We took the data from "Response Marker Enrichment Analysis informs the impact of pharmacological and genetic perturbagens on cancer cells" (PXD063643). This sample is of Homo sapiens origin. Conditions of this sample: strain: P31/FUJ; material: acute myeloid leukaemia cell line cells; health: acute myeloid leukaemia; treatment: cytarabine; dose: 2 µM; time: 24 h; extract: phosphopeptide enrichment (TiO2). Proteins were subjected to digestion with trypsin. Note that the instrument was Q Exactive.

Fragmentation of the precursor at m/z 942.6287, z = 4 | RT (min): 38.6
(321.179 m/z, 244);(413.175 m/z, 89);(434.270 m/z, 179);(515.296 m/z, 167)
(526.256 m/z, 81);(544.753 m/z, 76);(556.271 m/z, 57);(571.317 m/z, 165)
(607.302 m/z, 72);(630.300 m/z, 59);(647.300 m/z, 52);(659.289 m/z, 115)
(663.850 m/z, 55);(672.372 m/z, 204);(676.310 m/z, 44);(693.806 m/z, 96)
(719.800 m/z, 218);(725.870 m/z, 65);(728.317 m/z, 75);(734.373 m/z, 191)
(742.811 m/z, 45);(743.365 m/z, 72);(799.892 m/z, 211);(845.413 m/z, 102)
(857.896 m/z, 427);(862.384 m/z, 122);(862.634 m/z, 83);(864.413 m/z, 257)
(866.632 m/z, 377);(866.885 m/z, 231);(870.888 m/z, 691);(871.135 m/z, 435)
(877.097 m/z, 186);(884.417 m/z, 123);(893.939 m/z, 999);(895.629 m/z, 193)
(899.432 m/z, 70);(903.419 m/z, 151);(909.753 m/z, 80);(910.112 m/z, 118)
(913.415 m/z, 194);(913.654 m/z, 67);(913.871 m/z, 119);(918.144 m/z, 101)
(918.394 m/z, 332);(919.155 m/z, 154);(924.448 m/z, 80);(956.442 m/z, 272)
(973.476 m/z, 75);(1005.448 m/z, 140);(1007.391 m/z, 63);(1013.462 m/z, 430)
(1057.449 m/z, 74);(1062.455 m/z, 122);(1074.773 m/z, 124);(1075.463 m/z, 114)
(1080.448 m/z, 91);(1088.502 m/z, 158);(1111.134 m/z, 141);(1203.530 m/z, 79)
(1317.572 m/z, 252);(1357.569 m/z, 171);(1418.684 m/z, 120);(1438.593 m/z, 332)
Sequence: KIALESEGRPEEQMES[Phospho]DNC[Carbamidomethyl]S[Phospho]GGDDDWTHLSSK [90%]
Modifications: phosphorylation on S16, carbamidomethylation on C19 and phosphorylation on S20 | Molecular formula: C146H229N43O66P2S2 | Monoisotopic mass: 3766.4801 Da | Precursor mass error: +1.5 ppm | Intensity explained: 32% | Bond coverage: 12 of 31 | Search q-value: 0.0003 | Source protein: Sequestosome-1 (SQSTM1, Q13501) | Protein positions: 313-344 | Organism: Homo sapiens | Residues whose order the peaks leave open: K1-Q13, S16-D17, C19-S20, D25-W26, H28-L29, S30-K32
Peak annotations: y3 (321.179) | y5 (571.317) | y6 (672.372) | y8 (973.476) | y9 (1088.502) | y9^2 (544.753) | y10 (1203.530) | y12 (1317.572) | y12^2 (659.289) | b13^2 (734.373) | b14^2 (799.892) | b15^2 (864.413) | b17^2 (1005.448) | b18^2 (1062.455) | y8-NH3 (956.442) | y13-H3PO4^2 (693.806) | b13-NH3^2 (725.870) | b18-H3PO4^2 (1013.462) | prec-H3PO4^4 (918.144) | prec-H3PO4^4 M+1 (918.394)